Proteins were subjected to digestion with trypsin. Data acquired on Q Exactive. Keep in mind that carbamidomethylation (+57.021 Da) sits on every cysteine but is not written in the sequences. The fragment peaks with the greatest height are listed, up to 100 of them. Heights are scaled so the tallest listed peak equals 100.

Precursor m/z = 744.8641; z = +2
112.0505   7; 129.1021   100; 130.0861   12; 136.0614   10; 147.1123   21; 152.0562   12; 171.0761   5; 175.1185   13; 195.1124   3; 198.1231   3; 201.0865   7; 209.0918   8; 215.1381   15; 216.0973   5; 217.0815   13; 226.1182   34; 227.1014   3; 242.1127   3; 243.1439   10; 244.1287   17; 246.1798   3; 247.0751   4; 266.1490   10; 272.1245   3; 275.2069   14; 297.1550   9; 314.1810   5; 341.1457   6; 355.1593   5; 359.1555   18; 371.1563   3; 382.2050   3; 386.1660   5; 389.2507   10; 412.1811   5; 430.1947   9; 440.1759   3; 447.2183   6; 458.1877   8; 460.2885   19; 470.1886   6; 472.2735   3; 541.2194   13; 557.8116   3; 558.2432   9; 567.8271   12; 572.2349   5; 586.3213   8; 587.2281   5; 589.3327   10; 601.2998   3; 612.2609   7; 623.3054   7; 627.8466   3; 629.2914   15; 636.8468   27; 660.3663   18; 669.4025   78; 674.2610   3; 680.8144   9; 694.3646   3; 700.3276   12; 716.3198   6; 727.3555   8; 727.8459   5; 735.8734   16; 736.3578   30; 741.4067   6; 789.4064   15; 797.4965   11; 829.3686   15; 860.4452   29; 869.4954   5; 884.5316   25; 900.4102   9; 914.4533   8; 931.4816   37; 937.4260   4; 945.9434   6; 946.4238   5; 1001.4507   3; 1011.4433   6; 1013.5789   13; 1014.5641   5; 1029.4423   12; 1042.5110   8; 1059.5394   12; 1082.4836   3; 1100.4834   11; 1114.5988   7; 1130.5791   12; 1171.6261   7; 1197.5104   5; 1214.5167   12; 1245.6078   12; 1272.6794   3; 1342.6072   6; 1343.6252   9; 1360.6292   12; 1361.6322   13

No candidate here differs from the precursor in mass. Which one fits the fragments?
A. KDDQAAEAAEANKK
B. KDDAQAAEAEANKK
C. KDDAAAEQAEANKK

Option: B; peptide: KDDAQAAEAEANKK. The counts of b and y ions that match are 23 for A, 27 for B and 21 for C.

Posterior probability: 90%
What each peak is:
  147.1123 y1
  275.2069 y2
  389.2507 y3
  460.2885 y4
  589.3327 y5
  660.3663 y6
  789.4064 y7
  860.4452 y8
  931.4816 y9
  1059.5394 y10
  1130.5791 y11
  1245.6078 y12
  623.3054 y12^2+
  1360.6292 y13
  680.8144 y13^2+
  244.1287 b2
  359.1555 b3
  430.1947 b4
  558.2432 b5
  629.2914 b6
  700.3276 b7
  829.3686 b8
  900.4102 b9
  1029.4423 b10
  1100.4834 b11
  1214.5167 b12
  1342.6072 b13
  129.1021 y1-18
  130.0861 y1-17
  914.4533 y9-17
  1042.5110 y10-17
  226.1182 b2-18
  227.1014 b2-17
  341.1457 b3-18
  412.1811 b4-18
  541.2194 b5-17
  612.2609 b6-17
  1011.4433 b10-18
  1082.4836 b11-18
  1197.5104 b12-17
  1001.4507 a10
  736.3578 p-17^2+
  201.0865 int. AE
  243.1439 int. NK
  272.1245 int. AAE
  314.1810 int. ANK
  386.1660 int. DAQA
  1361.6322 y13 isotope